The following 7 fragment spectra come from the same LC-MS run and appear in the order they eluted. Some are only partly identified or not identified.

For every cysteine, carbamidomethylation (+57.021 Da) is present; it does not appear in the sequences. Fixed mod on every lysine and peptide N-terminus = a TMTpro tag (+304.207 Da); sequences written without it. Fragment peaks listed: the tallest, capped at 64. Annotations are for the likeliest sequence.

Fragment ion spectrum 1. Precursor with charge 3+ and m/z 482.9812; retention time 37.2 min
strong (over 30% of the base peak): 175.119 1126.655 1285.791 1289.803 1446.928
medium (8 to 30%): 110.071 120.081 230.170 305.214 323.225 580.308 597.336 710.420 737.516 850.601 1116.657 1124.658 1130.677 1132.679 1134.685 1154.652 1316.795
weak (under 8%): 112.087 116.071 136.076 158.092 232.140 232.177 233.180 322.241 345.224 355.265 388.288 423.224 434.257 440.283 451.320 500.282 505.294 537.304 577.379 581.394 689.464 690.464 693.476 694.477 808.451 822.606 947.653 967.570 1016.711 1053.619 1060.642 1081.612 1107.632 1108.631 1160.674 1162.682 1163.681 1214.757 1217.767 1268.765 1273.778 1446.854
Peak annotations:
* 175.119 = y1 +R
* 500.282 = y4 +PVE
* 597.336 = y5 +P
* 710.420 = y6 +L
* 737.516 = b1 +K
* 850.601 = b2 +L
* 947.653 = b3 +P
* 158.092 = y1-NH3
* 580.308 = y5-NH3
* 822.606 = a2
* 1446.928 = parent
* 112.087 = R-NH3 immonium
* 305.214 = tag ion
Proposed sequence: KLPPVER (confidence 80%); alternatively KIPPDLR (confidence 15%)
The evidence is split between these peptides.

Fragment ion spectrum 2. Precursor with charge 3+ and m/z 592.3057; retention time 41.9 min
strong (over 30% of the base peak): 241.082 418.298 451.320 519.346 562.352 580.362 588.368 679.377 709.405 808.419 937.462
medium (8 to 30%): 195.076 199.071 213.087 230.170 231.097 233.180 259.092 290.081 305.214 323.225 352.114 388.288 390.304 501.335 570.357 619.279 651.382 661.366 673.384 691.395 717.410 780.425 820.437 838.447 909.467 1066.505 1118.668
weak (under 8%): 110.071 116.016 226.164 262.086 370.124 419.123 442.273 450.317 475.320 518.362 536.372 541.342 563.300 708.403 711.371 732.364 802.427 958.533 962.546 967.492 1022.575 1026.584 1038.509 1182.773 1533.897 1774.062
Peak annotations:
* 451.320 = y1 +K
* 226.164 = y1++
* 580.362 = y2 +E
* 709.405 = y3 +E
* 838.447 = y4 +E
* 967.492 = y5 +E
* 418.298 = b1 +L
* 519.346 = b2 +T
* 679.377 = b3 +C
* 808.419 = b4 +E
* 937.462 = b5 +E
* 1066.505 = b6 +E
* 562.352 = y2-H2O
* 691.395 = y3-H2O
* 820.437 = y4-H2O
* 501.335 = b2-H2O
* 661.366 = b3-H2O
* 390.304 = a1
* 651.382 = a3
* 780.425 = a4
* 909.467 = a5
* 1038.509 = a6
* 231.097 = internal-EE-CO
* 241.082 = internal-EE-H2O
* 259.092 = internal-EE
* 262.086 = internal-TC
* 290.081 = internal-CE
* 419.123 = internal-CEE
* 305.214 = tag ion
Proposed sequence: LTCEEEEEK (confidence 99%)
Matched intensity: 75%; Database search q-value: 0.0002

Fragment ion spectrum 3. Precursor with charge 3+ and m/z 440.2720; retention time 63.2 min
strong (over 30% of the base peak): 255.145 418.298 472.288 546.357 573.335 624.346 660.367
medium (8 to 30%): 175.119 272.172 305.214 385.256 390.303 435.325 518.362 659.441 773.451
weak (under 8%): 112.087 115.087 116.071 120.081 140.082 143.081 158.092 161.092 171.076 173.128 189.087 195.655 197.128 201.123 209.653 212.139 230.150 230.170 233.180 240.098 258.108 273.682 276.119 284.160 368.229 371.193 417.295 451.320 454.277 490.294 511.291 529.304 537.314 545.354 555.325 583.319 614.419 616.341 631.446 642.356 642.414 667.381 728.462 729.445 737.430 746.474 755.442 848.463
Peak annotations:
* 175.119 = y1 +R
* 272.172 = y2 +P
* 385.256 = y3 +L
* 472.288 = y4 +S
* 573.335 = y5 +T
* 660.367 = y6 +S
* 773.451 = y7 +I
* 418.298 = b1 +L
* 546.357 = b2 +Q
* 659.441 = b3 +I
* 746.474 = b4 +S
* 158.092 = y1-NH3
* 255.145 = y2-NH3
* 368.229 = y3-NH3
* 454.277 = y4-H2O
* 555.325 = y5-H2O
* 642.356 = y6-H2O
* 755.442 = y7-H2O
* 642.414 = b3-NH3
* 728.462 = b4-H2O
* 729.445 = b4-NH3
* 390.303 = a1
* 518.362 = a2
* 631.446 = a3
* 161.092 = internal-ST-CO
* 171.076 = internal-ST-H2O
* 173.128 = internal-IS-CO
* 189.087 = internal-ST
* 201.123 = internal-IS
* 258.108 = internal-STS-H2O
* 276.119 = internal-STS
* 112.087 = R-NH3 immonium
* 305.214 = tag ion
Proposed sequence: LQISTSLPR (confidence 99%)
Matched intensity: 79%; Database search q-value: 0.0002

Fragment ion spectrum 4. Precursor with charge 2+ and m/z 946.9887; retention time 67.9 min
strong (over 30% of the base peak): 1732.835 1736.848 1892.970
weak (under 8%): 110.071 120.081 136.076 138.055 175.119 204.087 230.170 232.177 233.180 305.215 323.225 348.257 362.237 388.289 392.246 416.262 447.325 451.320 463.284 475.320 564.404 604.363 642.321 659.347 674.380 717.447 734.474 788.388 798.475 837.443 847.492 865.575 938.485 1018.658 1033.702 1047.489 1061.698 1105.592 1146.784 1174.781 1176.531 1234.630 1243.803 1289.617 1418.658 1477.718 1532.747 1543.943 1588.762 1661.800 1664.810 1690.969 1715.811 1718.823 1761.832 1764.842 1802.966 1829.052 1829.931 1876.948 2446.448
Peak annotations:
* 175.119 = y1 +R
* 416.262 = y3 +LQ
* 659.347 = y5 +NE
* 788.388 = y6 +E
* 1047.489 = y8 +VC
* 1176.531 = y9 +E
* 1289.617 = y10 +L
* 1418.658 = y11 +E
* 362.237 = b1 +G
* 475.320 = b2 +L
* 604.363 = b3 +E
* 717.447 = b4 +L
* 1105.592 = b7 +EVC
* 1234.630 = b8 +E
* 1477.718 = b10 +NE
* 642.321 = y5-NH3
* 447.325 = a2
* 1892.970 = parent
* 305.215 = tag ion
Proposed sequence: GLELEVCENELQR (confidence 99%)
Matched intensity: 43%; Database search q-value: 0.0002; Protein match: Leucine zipper putative tumor suppressor 1 (Lzts1, Q8CFC9)

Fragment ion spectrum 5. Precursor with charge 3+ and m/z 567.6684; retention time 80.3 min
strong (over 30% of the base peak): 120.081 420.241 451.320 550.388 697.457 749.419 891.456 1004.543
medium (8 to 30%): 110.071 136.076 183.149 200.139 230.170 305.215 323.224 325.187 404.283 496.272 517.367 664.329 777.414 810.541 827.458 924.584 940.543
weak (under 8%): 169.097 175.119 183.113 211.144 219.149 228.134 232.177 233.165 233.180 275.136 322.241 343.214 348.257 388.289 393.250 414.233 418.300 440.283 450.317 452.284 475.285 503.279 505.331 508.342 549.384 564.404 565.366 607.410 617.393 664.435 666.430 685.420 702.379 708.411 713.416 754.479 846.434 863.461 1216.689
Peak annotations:
* 451.320 = y1 +K
* 550.388 = y2 +V
* 697.457 = y3 +F
* 810.541 = y4 +I
* 924.584 = y5 +N
* 420.241 = b1 +D
* 664.329 = b3 +M[Oxidation]P
* 777.414 = b4 +L
* 891.456 = b5 +N
* 1004.543 = b6 +I
* 503.279 = b2-CH4SO
* 713.416 = b4-CH4SO
* 827.458 = b5-CH4SO
* 940.543 = b6-CH4SO
* 749.419 = a4
* 863.461 = a5
* 183.149 = internal-PL-CO
* 200.139 = internal-LN-CO
* 211.144 = internal-PL
* 228.134 = internal-LN
* 325.187 = internal-PLN
* 120.081 = F immonium
* 305.215 = tag ion
Proposed sequence: DM[Oxidation]PLNIFVK (confidence 99%)
Matched intensity: 72%; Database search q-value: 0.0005

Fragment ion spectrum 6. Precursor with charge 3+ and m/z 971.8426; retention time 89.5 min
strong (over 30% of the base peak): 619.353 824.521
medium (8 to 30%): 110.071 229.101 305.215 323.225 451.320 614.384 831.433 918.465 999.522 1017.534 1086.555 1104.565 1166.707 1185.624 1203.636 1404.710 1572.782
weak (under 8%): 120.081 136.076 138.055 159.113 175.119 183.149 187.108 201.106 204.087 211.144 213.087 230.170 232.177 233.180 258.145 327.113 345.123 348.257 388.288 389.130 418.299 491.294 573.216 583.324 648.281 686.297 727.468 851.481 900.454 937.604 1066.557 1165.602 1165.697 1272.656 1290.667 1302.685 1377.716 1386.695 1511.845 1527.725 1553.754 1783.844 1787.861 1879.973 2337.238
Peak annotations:
* 451.320 = y1 +K
* 614.384 = y2 +Y
* 727.468 = y3 +L
* 824.521 = y4 +P
* 937.604 = y5 +I
* 1165.697 = y7 +PM
* 491.294 = b1 +W
* 619.353 = b2 +Q
* 831.433 = b4 +PD
* 918.465 = b5 +S
* 1017.534 = b6 +V
* 1104.565 = b7 +S
* 1203.636 = b8 +V
* 1290.667 = b9 +S
* 1404.710 = b10 +N
* 1879.973 = y14-NH3
* 900.454 = b5-H2O
* 999.522 = b6-H2O
* 1086.555 = b7-H2O
* 1185.624 = b8-H2O
* 1272.656 = b9-H2O
* 1386.695 = b10-H2O
* 159.113 = internal-SV-CO
* 183.149 = internal-IP-CO
* 187.108 = internal-SV
* 201.106 = internal-PM-CO
* 211.144 = internal-IP
* 213.087 = internal-PD
* 229.101 = internal-PM
* 327.113 = internal-PSC-H2O
* 345.123 = internal-PSC
* 389.130 = internal-CPM
* 573.216 = internal-PSCPM
* 686.297 = internal-PSCPMI
* 136.076 = Y immonium
* 305.215 = tag ion
Proposed sequence: WQPDSVSVSNPSCPMIPLYK (confidence 99%)
Matched intensity: 72%; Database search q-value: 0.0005; Protein match: Carboxypeptidase M (Cpm, A6IGT0)

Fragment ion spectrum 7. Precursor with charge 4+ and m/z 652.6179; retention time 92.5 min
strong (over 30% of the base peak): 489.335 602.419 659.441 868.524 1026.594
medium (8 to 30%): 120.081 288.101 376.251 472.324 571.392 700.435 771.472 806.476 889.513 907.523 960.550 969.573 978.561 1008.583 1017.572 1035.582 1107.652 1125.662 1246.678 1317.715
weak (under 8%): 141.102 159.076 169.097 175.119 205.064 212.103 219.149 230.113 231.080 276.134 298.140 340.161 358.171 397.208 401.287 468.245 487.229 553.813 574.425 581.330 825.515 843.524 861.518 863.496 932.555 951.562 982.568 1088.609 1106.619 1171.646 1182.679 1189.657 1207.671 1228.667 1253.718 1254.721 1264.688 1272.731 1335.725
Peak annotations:
* 175.119 = y1 +R
* 401.287 = y3 +LI
* 472.324 = y4 +A
* 571.392 = y5 +V
* 700.435 = y6 +E
* 771.472 = y7 +A
* 868.524 = y8 +P
* 969.573 = y9 +T
* 1026.594 = y10 +G
* 1125.662 = y11 +V
* 1272.731 = y12 +F
* 376.251 = b1 +A
* 489.335 = b2 +L
* 602.419 = b3 +I
* 659.441 = b4 +G
* 806.476 = b5 +M[Oxidation]
* 907.523 = b6 +T
* 978.561 = b7 +A
* 1035.582 = b8 +G
* 1106.619 = b9 +A
* 1207.671 = b10 +T
* 1264.688 = b11 +G
* 1335.725 = b12 +A
* 951.562 = y9-H2O
* 1008.583 = y10-H2O
* 1107.652 = y11-H2O
* 1254.721 = y12-H2O
* 843.524 = b6-CH4SO
* 889.513 = b6-H2O
* 960.550 = b7-H2O
* 1017.572 = b8-H2O
* 1088.609 = b9-H2O
* 1189.657 = b10-H2O
* 1246.678 = b11-H2O
* 1317.715 = b12-H2O
* 574.425 = a3
* 141.102 = internal-PA-CO
* 159.076 = internal-TG
* 169.097 = internal-PA
* 205.064 = internal-GM[Oxidation]
* 212.103 = internal-TAG-H2O
* 230.113 = internal-TAG
* 276.134 = internal-GAF
* 298.140 = internal-PAE
* 397.208 = internal-PAEV
* 468.245 = internal-PAEVA
* 581.330 = internal-PAEVAL
* 120.081 = F immonium
Proposed sequence: ALIGM[Oxidation]TAGATGAFVGTPAEVALIR (confidence 99%)
Matched intensity: 91%; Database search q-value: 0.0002; Protein match: Mitochondrial 2-oxoglutarate/malate carrier protein (Slc25a11, A6HG73)

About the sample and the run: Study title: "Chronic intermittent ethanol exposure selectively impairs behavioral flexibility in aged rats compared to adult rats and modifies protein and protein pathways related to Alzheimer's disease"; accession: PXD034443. Sample: Rattus norvegicus. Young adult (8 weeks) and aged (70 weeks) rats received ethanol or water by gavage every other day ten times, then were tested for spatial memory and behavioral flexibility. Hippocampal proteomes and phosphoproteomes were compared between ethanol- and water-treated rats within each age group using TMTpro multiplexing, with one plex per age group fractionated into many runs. Sample conditions: material: hippocampus; time: aged (70 weeks old at start); tmt mix: ethanol gavage and water gavage rats; fraction: 12. The proteins underwent trypsin digestion. Spectra were acquired on Q Exactive HF.